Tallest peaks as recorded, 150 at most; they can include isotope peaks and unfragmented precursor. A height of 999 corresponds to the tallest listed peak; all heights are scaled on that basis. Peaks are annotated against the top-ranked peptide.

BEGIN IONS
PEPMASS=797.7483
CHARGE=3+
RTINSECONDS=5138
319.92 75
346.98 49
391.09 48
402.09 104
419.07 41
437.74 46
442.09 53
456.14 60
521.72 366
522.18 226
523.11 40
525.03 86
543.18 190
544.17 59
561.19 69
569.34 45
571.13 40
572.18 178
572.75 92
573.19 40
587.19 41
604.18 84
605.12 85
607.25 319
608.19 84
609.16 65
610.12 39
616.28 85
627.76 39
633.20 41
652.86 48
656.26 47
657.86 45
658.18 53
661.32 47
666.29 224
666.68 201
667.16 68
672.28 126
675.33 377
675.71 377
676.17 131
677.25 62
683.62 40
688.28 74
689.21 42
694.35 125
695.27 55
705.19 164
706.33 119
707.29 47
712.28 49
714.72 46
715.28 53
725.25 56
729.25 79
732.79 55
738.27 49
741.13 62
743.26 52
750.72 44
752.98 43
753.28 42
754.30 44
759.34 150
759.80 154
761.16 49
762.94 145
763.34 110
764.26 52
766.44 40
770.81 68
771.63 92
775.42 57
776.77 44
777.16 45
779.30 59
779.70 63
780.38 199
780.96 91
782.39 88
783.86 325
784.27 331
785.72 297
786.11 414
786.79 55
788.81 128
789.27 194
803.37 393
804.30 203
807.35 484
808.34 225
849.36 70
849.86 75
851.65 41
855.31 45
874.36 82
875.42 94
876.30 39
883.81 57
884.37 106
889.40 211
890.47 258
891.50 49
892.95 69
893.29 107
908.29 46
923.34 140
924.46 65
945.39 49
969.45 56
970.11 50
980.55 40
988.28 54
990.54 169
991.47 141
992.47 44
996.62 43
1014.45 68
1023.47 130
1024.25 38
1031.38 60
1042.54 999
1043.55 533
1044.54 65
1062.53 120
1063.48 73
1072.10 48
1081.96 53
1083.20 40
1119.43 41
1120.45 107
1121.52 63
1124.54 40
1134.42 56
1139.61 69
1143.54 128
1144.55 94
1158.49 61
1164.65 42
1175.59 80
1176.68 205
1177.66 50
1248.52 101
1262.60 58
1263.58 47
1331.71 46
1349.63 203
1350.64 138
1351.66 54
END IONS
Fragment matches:
- y(6), 706.33
- y(7) +P, 803.37
- y(8) +A, 874.36
- y(9) +A, 945.39
- y(10) +P, 1042.54
- y(10) 2+, 521.72
- y(11) +T, 1143.54
- y(17) 2+, 849.36
- b(7), 694.35
- b(8) +L, 807.35
- b(11) +PGT, 1062.53
- b(12) +G, 1119.43
- b(13) +E, 1248.52
- b(14) +T, 1349.63
- b(14) 2+, 675.33
- b(16) 2+ +PA, 759.80
- b(21) 2+, 1023.47
- y(6)-H2O, 688.28
- y(16)-H2O 2+, 783.86
- b(8)-H2O, 789.27
- b(17)-H2O 2+, 786.11
- y(5) or b(6), 607.25
- a(7) or b(14)-H2O 2+, 666.29
- y(18) 2+ or b(19) 2+, 893.29
- y(6)-H2O iso1, 689.21
- b(7) iso1, 695.27
- y(6) iso1, 707.29
- y(7) iso1, 804.30
- b(8) iso1, 808.34
- y(10) iso1, 1043.55
- b(11) iso1, 1063.48
- y(11) iso1, 1144.55
- b(14) iso1, 1350.64
Peptide candidates:
#1 HADIGISLPGTGETPAAPVFIDGR, probable
Mods: none; Molecular formula: C106H167N29O34; Calculated mass: 2390.2230 Da; Matched intensity: 42%; Observed mass: 2390.223 Da

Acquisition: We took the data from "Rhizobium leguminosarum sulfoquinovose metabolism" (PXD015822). Taxonomy: Rhizobium cf. leguminosarum. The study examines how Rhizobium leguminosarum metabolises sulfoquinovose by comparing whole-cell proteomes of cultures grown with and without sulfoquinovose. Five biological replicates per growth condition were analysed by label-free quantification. Experimental condition: material: whole cell lysate; treatment: sulfoquinovose. The sample was digested using trypsin. Instrument = LTQ Orbitrap Elite; fragmentation = CID. Low-resolution MS/MS; allow 0.5 m/z on fragment masses.